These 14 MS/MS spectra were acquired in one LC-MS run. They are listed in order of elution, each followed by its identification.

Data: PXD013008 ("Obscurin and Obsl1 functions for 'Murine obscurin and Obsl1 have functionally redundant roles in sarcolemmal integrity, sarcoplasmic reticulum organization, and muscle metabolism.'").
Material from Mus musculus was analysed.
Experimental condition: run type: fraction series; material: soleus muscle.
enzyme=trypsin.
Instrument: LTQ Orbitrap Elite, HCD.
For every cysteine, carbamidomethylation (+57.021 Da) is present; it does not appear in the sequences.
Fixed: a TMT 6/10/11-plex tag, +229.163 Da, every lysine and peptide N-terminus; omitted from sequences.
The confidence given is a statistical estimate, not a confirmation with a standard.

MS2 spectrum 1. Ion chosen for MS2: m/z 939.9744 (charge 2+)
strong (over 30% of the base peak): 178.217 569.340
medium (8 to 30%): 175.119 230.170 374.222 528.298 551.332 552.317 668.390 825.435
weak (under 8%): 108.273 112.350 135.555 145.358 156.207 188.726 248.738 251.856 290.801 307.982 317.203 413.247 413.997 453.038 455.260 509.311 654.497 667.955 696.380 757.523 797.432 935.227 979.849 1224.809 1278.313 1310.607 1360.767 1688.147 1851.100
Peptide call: SGPGPAEPGSEDPPLSR
Assignment confidence: probable
Other contenders: none in contention
Calculated monoisotopic mass: 1877.9322 Da | Cleavages seen: 6 of 16 | Source protein: Egl nine homolog 1 (Egln1, Q91YE3) | Observed mass: 1877.934 Da
What each peak is: 175.119 (y1), 230.170 (tag ion), 317.203 (b1), 374.222 (b2), 455.260 (y4-NH3), 528.298 (b4), 551.332 (y5-H2O), 552.317 (y5-NH3), 569.340 (y5), 797.432 (a7), 825.435 (b7), 1310.607 (b12)

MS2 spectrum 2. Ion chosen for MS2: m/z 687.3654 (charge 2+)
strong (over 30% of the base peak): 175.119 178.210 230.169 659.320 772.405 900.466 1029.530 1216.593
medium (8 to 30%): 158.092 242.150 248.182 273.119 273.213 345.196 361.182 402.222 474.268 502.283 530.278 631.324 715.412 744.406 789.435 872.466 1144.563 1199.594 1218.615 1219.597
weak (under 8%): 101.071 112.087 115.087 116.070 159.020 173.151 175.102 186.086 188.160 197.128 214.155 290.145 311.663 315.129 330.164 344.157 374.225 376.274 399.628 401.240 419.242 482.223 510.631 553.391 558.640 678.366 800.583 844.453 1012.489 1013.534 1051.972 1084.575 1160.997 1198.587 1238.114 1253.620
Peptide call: DGQELQIADR
Assignment confidence: secure
Other contenders: none in contention
Calculated monoisotopic mass: 1372.7149 Da | Cleavages seen: 9 of 9 | Source protein: Titin (Ttn, A2ASS6) | Observed mass: 1372.716 Da
What each peak is: 101.071 (imm(Q)), 112.087 (imm(R-NH3)), 158.092 (y1-NH3), 175.119 (y1), 186.086 (int(GQ)), 214.155 (int(LQ-CO)), 230.169 (tag ion), 242.150 (int(LQ)), 273.119 (y2-NH3), 290.145 (y2), 315.129 (int(GQE)), 344.157 (y3-NH3), 345.196 (b1), 361.182 (y3), 374.225 (a2), 402.222 (b2), 474.268 (y4), 502.283 (a3), 530.278 (b3), 631.324 (a4), 659.320 (b4), 678.366 (precursor-H2O(2+)), 715.412 (y6), 744.406 (a5), 772.405 (b5), 844.453 (y7), 872.466 (a6), 900.466 (b6), 1012.489 (y9-NH3), 1013.534 (b7), 1029.530 (y9), 1084.575 (b8), 1199.594 (b9)

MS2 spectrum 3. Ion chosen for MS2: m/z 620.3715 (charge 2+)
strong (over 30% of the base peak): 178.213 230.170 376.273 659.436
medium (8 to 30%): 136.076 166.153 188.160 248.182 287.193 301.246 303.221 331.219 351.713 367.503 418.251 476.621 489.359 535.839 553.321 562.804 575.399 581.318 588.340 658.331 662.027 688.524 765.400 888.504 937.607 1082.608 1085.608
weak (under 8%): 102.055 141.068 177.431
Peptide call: TSYPSVK
Assignment confidence: probable
Other contenders: none in contention
Calculated monoisotopic mass: 1238.7276 Da | Cleavages seen: 5 of 6 | Source protein: Ectonucleoside triphosphate diphosphohydrolase 1 (Entpd1, P55772) | Observed mass: 1238.728 Da
What each peak is: 136.076 (imm(Y)), 230.170 (tag ion), 303.221 (a1), 331.219 (b1), 376.273 (y1), 418.251 (b2), 553.321 (a3), 581.318 (b3), 659.436 (y4), 765.400 (b5)

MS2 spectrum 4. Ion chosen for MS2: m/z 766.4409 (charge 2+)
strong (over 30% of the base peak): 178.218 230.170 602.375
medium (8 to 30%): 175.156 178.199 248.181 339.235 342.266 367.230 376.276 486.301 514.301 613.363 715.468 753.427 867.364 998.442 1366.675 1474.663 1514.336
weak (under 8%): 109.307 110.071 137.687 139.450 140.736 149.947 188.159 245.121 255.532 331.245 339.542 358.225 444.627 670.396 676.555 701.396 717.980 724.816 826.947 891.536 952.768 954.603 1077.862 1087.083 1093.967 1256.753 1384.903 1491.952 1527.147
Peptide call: HFVGM(ox)LPEK
Assignment confidence: secure
Other contenders: none in contention
Calculated monoisotopic mass: 1530.8634 Da | Cleavages seen: 7 of 8 | Source protein: Destrin (Dstn, Q9R0P5) | Observed mass: 1530.867 Da
What each peak is: 110.071 (imm(H)), 230.170 (tag ion), 339.235 (a1), 358.225 (y4(2+)), 367.230 (b1), 376.276 (y1), 486.301 (a2), 514.301 (b2), 602.375 (y3), 613.363 (b3), 670.396 (b4), 715.468 (y4), 753.427 (b5-CH4SO)

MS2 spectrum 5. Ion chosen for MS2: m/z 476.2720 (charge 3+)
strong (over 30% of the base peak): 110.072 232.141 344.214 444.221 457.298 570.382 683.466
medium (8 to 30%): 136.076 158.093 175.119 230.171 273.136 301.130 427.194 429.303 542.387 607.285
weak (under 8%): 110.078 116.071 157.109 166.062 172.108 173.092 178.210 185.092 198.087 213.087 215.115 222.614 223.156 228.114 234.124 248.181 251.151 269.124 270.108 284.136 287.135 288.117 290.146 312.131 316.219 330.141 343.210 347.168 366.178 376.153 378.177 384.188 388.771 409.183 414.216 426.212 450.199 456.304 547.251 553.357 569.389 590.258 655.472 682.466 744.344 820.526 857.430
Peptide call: NLLLHYPDGR
Assignment confidence: secure
Other contenders: none in contention
Calculated monoisotopic mass: 1425.7931 Da | Cleavages seen: 9 of 9 | Source protein: Isoform 2 of Sarcalumenin (Srl, Q7TQ48-1) | Observed mass: 1425.794 Da
What each peak is: 110.072 (imm(H)), 136.076 (imm(Y)), 157.109 (y1-H2O), 158.093 (y1-NH3), 175.119 (y1), 185.092 (int(PD-CO)), 213.087 (int(PD)), 215.115 (y2-NH3), 222.614 (y4(2+)), 223.156 (int(LH-CO)), 230.171 (tag ion), 232.141 (y2), 251.151 (int(LH)), 270.108 (int(PDG)), 273.136 (int(HY-CO)), 301.130 (int(HY)), 316.219 (a1), 330.141 (y3-NH3), 344.214 (b1), 347.168 (y3), 376.153 (int(YPD)), 414.216 (int(LHY)), 426.212 (y4-H2O), 427.194 (y4-NH3), 429.303 (a2), 444.221 (y4), 457.298 (b2), 542.387 (a3), 553.357 (b3-NH3), 570.382 (b3), 590.258 (y5-NH3), 607.285 (y5), 655.472 (a4), 683.466 (b4), 744.344 (y6), 820.526 (b5), 857.430 (y7)

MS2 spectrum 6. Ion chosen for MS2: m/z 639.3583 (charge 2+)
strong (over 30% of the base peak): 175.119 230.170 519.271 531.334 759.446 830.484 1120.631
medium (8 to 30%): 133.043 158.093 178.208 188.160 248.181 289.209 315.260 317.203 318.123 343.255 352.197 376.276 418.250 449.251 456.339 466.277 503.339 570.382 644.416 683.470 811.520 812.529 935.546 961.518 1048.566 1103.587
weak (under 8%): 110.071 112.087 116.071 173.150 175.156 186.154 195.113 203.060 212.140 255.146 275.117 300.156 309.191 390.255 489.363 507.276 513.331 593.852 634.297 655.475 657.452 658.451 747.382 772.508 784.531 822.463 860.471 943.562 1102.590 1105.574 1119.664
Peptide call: STLIDALCR
Assignment confidence: secure
Other contenders: none in contention
Calculated monoisotopic mass: 1276.7012 Da | Cleavages seen: 8 of 8 | Source protein: Tripeptidyl-peptidase 2 (Tpp2, Q64514) | Observed mass: 1276.702 Da
What each peak is: 112.087 (imm(R-NH3)), 133.043 (imm(C(cam))), 158.093 (y1-NH3), 175.119 (y1), 230.170 (tag ion), 289.209 (a1), 300.156 (int(IDA)), 317.203 (b1), 318.123 (y2-NH3), 390.255 (a2), 418.250 (b2), 503.339 (a3), 513.331 (b3-H2O), 519.271 (y4), 531.334 (b3), 634.297 (y5), 644.416 (b4), 747.382 (y6), 759.446 (b5), 830.484 (b6), 860.471 (y7), 943.562 (b7), 961.518 (y8), 1103.587 (b8)
Likely co-fragmented peptide: LLNIQPPPR (2+, m/z 638.90): 456.339 (b2), 466.277 (y4), 570.382 (b3), 683.470 (b4), 811.520 (b5)

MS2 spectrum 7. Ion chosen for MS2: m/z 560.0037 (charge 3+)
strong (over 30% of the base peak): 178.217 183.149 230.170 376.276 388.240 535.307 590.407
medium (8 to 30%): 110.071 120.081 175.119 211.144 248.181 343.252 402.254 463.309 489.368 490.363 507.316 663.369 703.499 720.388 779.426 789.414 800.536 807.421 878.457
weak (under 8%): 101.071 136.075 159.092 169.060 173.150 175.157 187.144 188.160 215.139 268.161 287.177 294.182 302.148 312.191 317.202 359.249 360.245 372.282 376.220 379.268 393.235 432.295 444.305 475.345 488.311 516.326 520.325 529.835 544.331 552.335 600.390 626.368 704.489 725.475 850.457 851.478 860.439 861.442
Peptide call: SAFQGSAPLTIK
Assignment confidence: secure
Other contenders: none in contention
Calculated monoisotopic mass: 1676.9867 Da | Cleavages seen: 9 of 11 | Source protein: Titin (Ttn, A2ASS6) | Observed mass: 1676.989 Da
What each peak is: 101.071 (imm(Q)), 120.081 (imm(F)), 183.149 (int(PL-CO)), 187.144 (int(LT-CO)), 211.144 (int(PL)), 215.139 (int(LT)), 230.170 (tag ion), 294.182 (int(PLT-H2O)), 312.191 (int(PLT)), 317.202 (b1), 359.249 (y1-NH3), 360.245 (a2), 376.276 (y1), 388.240 (b2), 507.316 (a3), 535.307 (b3), 590.407 (y3), 663.369 (b4), 720.388 (b5), 779.426 (a6), 789.414 (b6-H2O), 807.421 (b6), 850.457 (a7), 860.439 (b7-H2O), 878.457 (b7)

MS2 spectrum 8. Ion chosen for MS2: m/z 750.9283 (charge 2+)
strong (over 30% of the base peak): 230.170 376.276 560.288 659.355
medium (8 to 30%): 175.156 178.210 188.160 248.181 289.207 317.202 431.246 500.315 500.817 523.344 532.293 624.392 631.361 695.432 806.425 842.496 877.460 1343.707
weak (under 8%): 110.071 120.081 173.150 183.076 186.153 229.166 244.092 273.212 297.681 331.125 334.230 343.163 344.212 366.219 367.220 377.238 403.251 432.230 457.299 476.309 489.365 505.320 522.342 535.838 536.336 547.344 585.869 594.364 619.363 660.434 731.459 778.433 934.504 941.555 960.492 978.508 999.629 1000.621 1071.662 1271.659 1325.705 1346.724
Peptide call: SNEVFATFK
Assignment confidence: secure
Other contenders: none in contention
Calculated monoisotopic mass: 1499.8390 Da | Cleavages seen: 8 of 8 | Source protein: Beta-taxilin (Txlnb, Q8VBT1) | Observed mass: 1499.842 Da
What each peak is: 120.081 (imm(F)), 230.170 (tag ion), 244.092 (int(NE)), 289.207 (a1), 317.202 (b1), 343.163 (int(NEV)), 376.276 (y1), 403.251 (a2), 431.246 (b2), 523.344 (y2), 532.293 (a3), 560.288 (b3), 624.392 (y3), 631.361 (a4), 659.355 (b4), 695.432 (y4), 778.433 (a5), 806.425 (b5), 842.496 (y5), 877.460 (b6), 960.492 (b7-H2O), 978.508 (b7)

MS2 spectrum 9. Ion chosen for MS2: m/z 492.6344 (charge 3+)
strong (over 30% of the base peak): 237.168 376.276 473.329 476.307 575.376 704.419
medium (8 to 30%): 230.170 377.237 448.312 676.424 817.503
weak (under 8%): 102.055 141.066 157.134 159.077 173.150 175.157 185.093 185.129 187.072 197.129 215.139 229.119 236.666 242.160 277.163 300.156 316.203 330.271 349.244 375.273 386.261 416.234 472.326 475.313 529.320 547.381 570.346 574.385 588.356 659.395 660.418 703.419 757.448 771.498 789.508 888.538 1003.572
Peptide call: FVVELADPK
Assignment confidence: secure
Other contenders: none in contention
Calculated monoisotopic mass: 1474.8801 Da | Cleavages seen: 8 of 8 | Source protein: Myosin-binding protein C, slow-type (Mybpc1, A0A571BEN1) | Observed mass: 1474.881 Da
What each peak is: 102.055 (imm(E)), 157.134 (int(LA-CO)), 159.077 (int(AD-CO)), 185.129 (int(LA)), 187.072 (int(AD)), 229.119 (int(VE)), 230.170 (tag ion), 237.168 (y2(2+)), 300.156 (int(LAD)), 349.244 (a1), 376.276 (y1), 377.237 (b1), 448.312 (a2), 473.329 (y2), 476.307 (b2), 547.381 (a3), 570.346 (y3-H2O), 575.376 (b3), 588.356 (y3), 659.395 (y4), 676.424 (a4), 704.419 (b4), 789.508 (a5), 817.503 (b5), 888.538 (b6), 1003.572 (b7)

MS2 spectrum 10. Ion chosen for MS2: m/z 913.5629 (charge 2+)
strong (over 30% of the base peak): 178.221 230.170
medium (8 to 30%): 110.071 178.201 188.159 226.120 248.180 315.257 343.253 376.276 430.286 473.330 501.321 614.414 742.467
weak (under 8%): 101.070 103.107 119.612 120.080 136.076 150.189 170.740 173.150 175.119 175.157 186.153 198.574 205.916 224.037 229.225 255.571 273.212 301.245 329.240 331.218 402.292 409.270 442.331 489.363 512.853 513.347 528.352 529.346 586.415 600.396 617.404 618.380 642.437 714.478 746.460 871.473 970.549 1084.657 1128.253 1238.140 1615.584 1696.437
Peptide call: LSALQPQIEQLK
Assignment confidence: secure
Other contenders: none in contention
Calculated monoisotopic mass: 1825.1079 Da | Cleavages seen: 8 of 11 | Source protein: Dystrophin (Dmd, P11531) | Observed mass: 1825.111 Da
What each peak is: 101.070 (imm(Q)), 230.170 (tag ion), 315.257 (a1), 343.253 (b1), 376.276 (y1), 402.292 (a2), 430.286 (b2), 473.330 (a3), 489.363 (y2), 501.321 (b3), 586.415 (a4), 600.396 (y3-NH3), 614.414 (b4), 742.467 (b5), 746.460 (y4), 1084.657 (y7)

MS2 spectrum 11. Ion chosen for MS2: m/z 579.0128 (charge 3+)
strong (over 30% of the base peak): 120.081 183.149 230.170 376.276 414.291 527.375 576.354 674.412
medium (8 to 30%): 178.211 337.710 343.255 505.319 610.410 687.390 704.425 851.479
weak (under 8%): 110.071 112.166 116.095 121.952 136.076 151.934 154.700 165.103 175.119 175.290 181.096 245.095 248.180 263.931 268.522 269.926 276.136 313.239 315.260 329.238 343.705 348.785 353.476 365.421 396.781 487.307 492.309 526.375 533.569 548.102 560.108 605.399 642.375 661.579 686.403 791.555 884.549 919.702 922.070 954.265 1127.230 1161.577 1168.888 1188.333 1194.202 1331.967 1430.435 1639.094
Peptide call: IALM(ox)PLFQAEK
Assignment confidence: secure
Other contenders: none in contention
Calculated monoisotopic mass: 1734.0156 Da | Cleavages seen: 8 of 10 | Source protein: NADH dehydrogenase [ubiquinone] 1 alpha subcomplex subunit 13 (Ndufa13, Q9ERS2) | Observed mass: 1734.017 Da
What each peak is: 120.081 (imm(F)), 230.170 (tag ion), 245.095 (int(M(ox)P)), 276.136 (int(FQ)), 315.260 (a1), 343.255 (b1), 343.705 (y4-H2O(2+)), 376.276 (y1), 414.291 (b2), 487.307 (y2-H2O), 505.319 (y2), 527.375 (b3), 576.354 (y3), 610.410 (b4-CH4SO), 674.412 (b4), 686.403 (y4-H2O), 687.390 (y4-NH3), 851.479 (y5), 884.549 (b6)

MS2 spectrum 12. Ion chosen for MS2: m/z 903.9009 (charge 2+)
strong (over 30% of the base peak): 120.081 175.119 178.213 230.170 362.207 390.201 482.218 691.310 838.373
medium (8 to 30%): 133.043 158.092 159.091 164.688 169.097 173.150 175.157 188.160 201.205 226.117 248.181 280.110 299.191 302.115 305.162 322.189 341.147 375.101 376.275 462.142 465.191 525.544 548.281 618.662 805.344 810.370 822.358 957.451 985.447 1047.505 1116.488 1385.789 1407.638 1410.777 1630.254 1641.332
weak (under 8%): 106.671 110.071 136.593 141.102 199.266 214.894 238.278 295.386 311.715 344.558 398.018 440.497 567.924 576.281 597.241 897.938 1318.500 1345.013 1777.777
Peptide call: CWDFFPAGDCFR
Assignment confidence: secure
Other contenders: none in contention
Calculated monoisotopic mass: 1805.7857 Da | Cleavages seen: 9 of 11 | Observed mass: 1805.787 Da
What each peak is: 120.081 (imm(F)), 133.043 (imm(C(cam))), 141.102 (int(PA-CO)), 158.092 (y1-NH3), 159.091 (imm(W)), 169.097 (int(PA)), 175.119 (y1), 226.117 (int(PAG)), 230.170 (tag ion), 302.115 (int(WD)), 305.162 (y2-NH3), 322.189 (y2), 341.147 (int(PAGD)), 362.207 (a1), 390.201 (b1), 465.191 (y3-NH3), 482.218 (y3), 548.281 (a2), 576.281 (b2), 597.241 (y4), 691.310 (b3), 822.358 (y7), 838.373 (b4), 957.451 (a5), 985.447 (b5), 1116.488 (y9)

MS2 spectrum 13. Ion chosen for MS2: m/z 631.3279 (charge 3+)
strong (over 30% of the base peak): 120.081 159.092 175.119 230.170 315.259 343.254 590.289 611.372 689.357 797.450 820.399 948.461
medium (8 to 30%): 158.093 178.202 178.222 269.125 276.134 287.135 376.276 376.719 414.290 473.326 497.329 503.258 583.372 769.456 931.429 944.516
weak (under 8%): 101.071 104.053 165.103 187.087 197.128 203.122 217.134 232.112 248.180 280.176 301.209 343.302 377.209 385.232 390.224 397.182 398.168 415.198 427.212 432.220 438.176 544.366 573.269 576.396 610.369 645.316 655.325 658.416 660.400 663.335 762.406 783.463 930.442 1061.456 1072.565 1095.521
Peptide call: IPGNWFQMVSAQER
Assignment confidence: secure
Other contenders: none in contention
Calculated monoisotopic mass: 1890.9613 Da | Cleavages seen: 11 of 13 | Source protein: Filamin-C (Flnc, Q8VHX6) | Observed mass: 1890.962 Da
What each peak is: 101.071 (imm(Q)), 104.053 (imm(M)), 120.081 (imm(F)), 158.093 (y1-NH3), 159.092 (imm(W)), 175.119 (y1), 230.170 (tag ion), 269.125 (int(PGN)), 276.134 (int(FQ)), 287.135 (y2-NH3), 315.259 (a1), 343.254 (b1), 415.198 (y3-NH3), 432.220 (y3), 497.329 (b3), 503.258 (y4), 573.269 (y5-NH3), 583.372 (a4), 590.289 (y5), 611.372 (b4), 689.357 (y6), 769.456 (a5), 797.450 (b5), 820.399 (y7), 930.442 (y8-H2O), 931.429 (y8-NH3), 944.516 (b6), 948.461 (y8), 1095.521 (y9)

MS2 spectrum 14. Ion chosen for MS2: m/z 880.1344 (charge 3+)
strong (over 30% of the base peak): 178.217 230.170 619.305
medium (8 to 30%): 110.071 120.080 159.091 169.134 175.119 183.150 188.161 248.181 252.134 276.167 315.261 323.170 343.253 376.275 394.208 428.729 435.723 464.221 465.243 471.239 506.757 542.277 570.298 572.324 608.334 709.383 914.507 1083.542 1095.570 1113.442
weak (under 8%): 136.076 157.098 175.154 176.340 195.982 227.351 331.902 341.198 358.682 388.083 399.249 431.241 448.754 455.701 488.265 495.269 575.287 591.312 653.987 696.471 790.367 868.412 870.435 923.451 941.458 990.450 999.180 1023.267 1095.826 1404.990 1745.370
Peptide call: NSGMPPGAAAIAVLPVTLDTPM(ox)NR
Assignment confidence: probable
Other contenders: none in contention
Calculated monoisotopic mass: 2637.3821 Da | Cleavages seen: 7 of 23 | Source protein: Dihydropteridine reductase (Qdpr, Q8BVI4) | Observed mass: 2637.381 Da
What each peak is: 175.119 (y1), 230.170 (tag ion), 431.241 (b2), 471.239 (b3-NH3), 488.265 (b3), 570.298 (y5-CH4SO), 591.312 (a4), 619.305 (b4), 870.435 (b7), 923.451 (b8-H2O), 941.458 (b8), 1083.542 (b10), 1095.570 (y22-H2O(2+))